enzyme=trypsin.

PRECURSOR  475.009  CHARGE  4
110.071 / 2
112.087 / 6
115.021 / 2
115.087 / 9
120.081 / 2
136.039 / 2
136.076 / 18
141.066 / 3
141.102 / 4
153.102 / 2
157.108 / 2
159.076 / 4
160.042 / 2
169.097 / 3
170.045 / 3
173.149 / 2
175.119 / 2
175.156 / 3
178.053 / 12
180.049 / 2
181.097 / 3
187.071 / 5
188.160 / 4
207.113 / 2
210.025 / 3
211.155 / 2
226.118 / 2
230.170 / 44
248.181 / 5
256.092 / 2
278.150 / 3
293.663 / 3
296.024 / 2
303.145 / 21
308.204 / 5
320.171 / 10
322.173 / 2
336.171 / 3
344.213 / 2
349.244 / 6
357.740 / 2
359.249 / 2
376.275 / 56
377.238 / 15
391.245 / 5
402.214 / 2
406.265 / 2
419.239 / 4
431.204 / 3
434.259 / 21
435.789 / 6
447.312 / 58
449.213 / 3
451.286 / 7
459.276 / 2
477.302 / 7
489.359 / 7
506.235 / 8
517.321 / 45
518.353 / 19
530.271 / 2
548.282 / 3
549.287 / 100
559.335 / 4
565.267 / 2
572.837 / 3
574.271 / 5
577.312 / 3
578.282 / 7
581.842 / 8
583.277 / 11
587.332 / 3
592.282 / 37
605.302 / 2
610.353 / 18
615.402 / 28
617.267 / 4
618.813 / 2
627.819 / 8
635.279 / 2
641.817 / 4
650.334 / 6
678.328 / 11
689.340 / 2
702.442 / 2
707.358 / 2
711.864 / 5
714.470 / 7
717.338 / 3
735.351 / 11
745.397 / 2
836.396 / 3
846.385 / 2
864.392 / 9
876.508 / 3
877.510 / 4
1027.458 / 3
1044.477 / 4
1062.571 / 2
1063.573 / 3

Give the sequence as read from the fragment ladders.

The precursor is at m/z 475.009, its charge is 4+, and its neutral mass is 1896.007 Da.

y series, C-terminal residue first, counted from water plus a proton (19.018):
y1 376.275: +357.257 = K(+229.16)
y2 447.312: +71.037 = A
y3 518.353: +71.041 = A
y4 615.402: +97.049 = P
y5 714.470: +99.068 = V
Last y ion to MH+: 1182.54 = residues not identified by this step

From a start of one proton (1.007), the b ions read from the N-terminal end:
b1 377.238: +376.231 = F with the terminal +229.16
b2 434.259: +57.021 = G
b3 549.287: +115.028 = D
b4 678.328: +129.041 = E
b5 735.351: +57.023 = G
b6 864.392: +129.041 = E
b7 1027.458: +163.066 = Y

Between the cleavages of b 1027.458 and y 714.470, by the precursor mass: 156.09 = R

The matched sequence, [+229.1629]-FGDEGEYRVPAAK[+229.1629], has a theoretical mass of 1896.015 Da.

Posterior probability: 99%
What each peak is:
  376.275 y1+
  447.312 y2+
  518.353 y3+
  615.402 y4+
  308.204 y4++
  714.470 y5+
  357.740 y5++
  435.789 y6++
  517.321 y7++
  581.842 y8++
  610.353 y9++
  377.238 b1+
  434.259 b2+
  549.287 b3+
  678.328 b4+
  735.351 b5+
  864.392 b6+
  1027.458 b7+
  592.282 b8++
  641.817 b9++
  359.249 y1-NH3+
  572.837 y8-H2O++
  717.338 b5-H2O+
  846.385 b6-H2O+
  583.277 b8-H2O++
  349.244 a1+
  406.265 a2+
  650.334 a4+
  707.358 a5+
  836.396 a6+
  141.102 internal PA-CO
  159.076 internal EG-CO
  169.097 internal PA
  187.071 internal EG
  320.171 internal YR
  419.239 internal YRV
  431.204 internal EYR-H2O
  449.213 internal EYR
  506.235 internal GEYR
  548.282 internal EYRV
  112.087 immonium R-NH3
  120.081 immonium F
  136.076 immonium Y
  230.170 intact tag